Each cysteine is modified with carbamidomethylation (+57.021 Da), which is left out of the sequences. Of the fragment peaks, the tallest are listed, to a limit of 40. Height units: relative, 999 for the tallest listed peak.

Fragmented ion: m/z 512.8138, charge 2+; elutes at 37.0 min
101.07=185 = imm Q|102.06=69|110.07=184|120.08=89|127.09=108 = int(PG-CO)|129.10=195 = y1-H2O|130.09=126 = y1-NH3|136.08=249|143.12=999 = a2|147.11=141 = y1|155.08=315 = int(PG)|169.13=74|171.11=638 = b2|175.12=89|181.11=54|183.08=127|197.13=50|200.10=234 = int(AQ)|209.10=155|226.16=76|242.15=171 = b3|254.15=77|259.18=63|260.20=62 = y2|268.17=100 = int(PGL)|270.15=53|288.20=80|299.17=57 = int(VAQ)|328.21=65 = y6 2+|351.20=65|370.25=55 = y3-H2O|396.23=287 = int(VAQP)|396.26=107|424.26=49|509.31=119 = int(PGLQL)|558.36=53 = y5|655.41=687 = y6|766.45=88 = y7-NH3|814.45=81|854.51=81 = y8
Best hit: AVAQPGLQLK
P(correct): 99%
Formula: C46H81N13O13
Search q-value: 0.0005
Protein match: Thrombospondin-3 (THBS3, A0A5F5PWI9)
Organism: Equus caballus
Neutral mass: 1023.613 Da
Order not fixed by the main ion series: A1-V2, G6-Q8

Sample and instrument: Species of origin: Equus caballus. The sample: material: synovial fluid; extract: ProteoMiner depleted. The digestion used trypsin. Instrument of acquisition: Q Exactive.